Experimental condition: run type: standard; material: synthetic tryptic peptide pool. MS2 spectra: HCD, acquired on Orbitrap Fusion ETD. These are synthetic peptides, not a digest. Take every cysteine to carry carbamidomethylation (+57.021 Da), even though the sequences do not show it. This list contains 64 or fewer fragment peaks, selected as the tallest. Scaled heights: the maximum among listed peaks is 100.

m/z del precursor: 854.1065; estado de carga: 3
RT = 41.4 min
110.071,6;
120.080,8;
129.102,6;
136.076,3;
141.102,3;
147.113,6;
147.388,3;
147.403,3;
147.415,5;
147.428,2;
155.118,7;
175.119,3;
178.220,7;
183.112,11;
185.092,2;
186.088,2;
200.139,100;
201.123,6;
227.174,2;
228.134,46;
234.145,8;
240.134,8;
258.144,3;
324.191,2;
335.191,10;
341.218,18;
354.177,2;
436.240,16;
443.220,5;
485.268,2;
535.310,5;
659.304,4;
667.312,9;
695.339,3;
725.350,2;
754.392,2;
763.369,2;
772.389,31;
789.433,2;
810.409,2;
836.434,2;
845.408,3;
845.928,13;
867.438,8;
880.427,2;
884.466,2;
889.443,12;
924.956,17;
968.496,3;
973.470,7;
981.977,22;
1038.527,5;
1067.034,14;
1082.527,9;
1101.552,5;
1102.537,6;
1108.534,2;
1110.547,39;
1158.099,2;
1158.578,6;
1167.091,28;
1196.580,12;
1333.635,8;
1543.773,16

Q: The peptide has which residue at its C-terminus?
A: Lysine, symbol K.

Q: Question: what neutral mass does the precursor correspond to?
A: Taking the proton mass 1.00728 off the m/z and then multiplying by 3 gives 2559.298 Da.

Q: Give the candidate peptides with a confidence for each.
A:
#1 NILSGLNASFPLHNNTGSSTVTTSK (99%)

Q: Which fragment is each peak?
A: 110.071 (Imm-H); 120.080 (Imm-F); 129.102 (y1-H2O+); 147.113 (y1+); 183.112 (internal LS-H2O); 186.088 (internal NA); 200.139 (a2+); 201.123 (internal LS); 227.174 (internal IL); 228.134 (b2+); 234.145 (y2+); 240.134 (internal LSG-H2O); 258.144 (internal LSG); 324.191 (b3-NH3+); 335.191 (y3+); 341.218 (b3+); 436.240 (y4+); 485.268 (b5+); 535.310 (y5+); 667.312 (y13++); 772.389 (y15++); 810.409 (y8+); 845.928 (y16++); 867.438 (y9+); 880.427 (y17-H2O++); 889.443 (y17++); 924.956 (y18++); 968.496 (y10+); 973.470 (y19-NH3++); 981.977 (y19++); 1038.527 (y20++); 1067.034 (y21++); 1082.527 (y11+); 1101.552 (y22-H2O++); 1110.547 (y22++); 1158.099 (y23-H2O++); 1158.578 (y23-NH3++); 1167.091 (y23++); 1196.580 (y12+); 1333.635 (y13+); 1543.773 (y15+)

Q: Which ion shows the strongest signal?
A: m/z 200.139: a2+, the first 2 residues (NI), charge 1+, minus CO.

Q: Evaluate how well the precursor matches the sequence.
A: The deviation from the calculated m/z of 854.1049 is +1.9 ppm.